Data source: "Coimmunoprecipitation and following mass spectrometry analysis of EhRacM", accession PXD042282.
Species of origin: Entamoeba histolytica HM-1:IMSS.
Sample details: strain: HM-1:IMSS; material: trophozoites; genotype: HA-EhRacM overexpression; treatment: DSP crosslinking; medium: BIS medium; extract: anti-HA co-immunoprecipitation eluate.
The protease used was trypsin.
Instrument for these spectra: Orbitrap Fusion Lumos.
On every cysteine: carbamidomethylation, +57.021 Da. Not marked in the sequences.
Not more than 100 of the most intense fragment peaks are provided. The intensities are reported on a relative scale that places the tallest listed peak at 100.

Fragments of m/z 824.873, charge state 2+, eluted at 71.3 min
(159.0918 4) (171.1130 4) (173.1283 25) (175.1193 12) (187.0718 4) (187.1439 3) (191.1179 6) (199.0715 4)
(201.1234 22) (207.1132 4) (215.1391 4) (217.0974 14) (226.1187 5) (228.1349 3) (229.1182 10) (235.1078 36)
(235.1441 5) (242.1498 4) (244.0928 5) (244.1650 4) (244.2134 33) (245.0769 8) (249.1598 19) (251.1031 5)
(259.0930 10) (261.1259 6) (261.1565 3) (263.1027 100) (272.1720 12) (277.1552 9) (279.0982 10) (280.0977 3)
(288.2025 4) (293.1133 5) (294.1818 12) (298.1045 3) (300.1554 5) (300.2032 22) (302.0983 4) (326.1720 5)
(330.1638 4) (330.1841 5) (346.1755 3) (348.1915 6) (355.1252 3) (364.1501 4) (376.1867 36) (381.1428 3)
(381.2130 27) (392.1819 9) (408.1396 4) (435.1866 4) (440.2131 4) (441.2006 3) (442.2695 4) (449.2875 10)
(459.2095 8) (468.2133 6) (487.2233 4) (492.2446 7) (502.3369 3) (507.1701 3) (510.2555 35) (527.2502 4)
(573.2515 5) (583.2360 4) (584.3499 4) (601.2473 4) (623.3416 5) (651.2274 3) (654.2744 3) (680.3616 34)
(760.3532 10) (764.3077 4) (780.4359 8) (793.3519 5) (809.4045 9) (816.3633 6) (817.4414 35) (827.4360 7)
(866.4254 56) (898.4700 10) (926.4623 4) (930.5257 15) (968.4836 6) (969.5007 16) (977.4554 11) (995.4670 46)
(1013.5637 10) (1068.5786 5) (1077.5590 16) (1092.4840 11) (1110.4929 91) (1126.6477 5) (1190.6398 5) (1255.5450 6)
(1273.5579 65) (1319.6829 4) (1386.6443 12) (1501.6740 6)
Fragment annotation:
| m/z | ion |
|---|---|
| 294.1818 | y2 +FK |
| 381.2130 | y3 +S |
| 510.2555 | y4 +E |
| 623.3416 | y5 +I |
| 680.3616 | y6 +G |
| 809.4045 | y7 +E |
| 866.4254 | y8 +G |
| 995.4670 | y9 +E |
| 1110.4929 | y10 +D |
| 1273.5579 | y11 +Y |
| 1386.6443 | y12 +L |
| 1501.6740 | y13 +D |
| 263.1027 | b2 +FD |
| 376.1867 | b3 +L |
| 654.2744 | b5 +YD |
| 277.1552 | y2-NH3 |
| 492.2446 | y4-H2O |
| 977.4554 | y9-H2O |
| 1092.4840 | y10-H2O |
| 1255.5450 | y11-H2O |
| 235.1078 | a2 |
| 348.1915 | a3 |
| 816.3633 | precursor-NH3²⁺ |
| 171.1130 | internal-GI |
| 187.0718 | internal-EG |
| 201.1234 | internal-DL-CO |
| 229.1182 | internal-DL |
| 244.0928 | internal-GEG |
| 245.0769 | internal-DE |
| 251.1031 | internal-YD-CO |
| 279.0982 | internal-YD |
| 300.1554 | internal-EGI |
| 302.0983 | internal-DEG |
| 330.1638 | internal-IES |
| 364.1501 | internal-ESF |
| 392.1819 | internal-DLY |
| 408.1396 | internal-YDE |
Candidates, best first:
* FDLYDEGEGIESFK | high
Modifications: none | Elemental formula: C75H105N15O27 | Share of listed intensity explained: 60% | Cleavages seen: 12 of 13 | Precursor neutral mass: 1647.731 Da | Residues whose order the peaks leave open: F13-K14
Likely interfering peptide: QLQAEQQAAYEAAVAANEAAAVPR, 3+, precursor 824.08. Ions: y1 175.1193, b2 242.1498, y2 272.1720, y6 584.3499, y8 827.4360, y9 898.4700, b9 968.4836, y11 1068.5786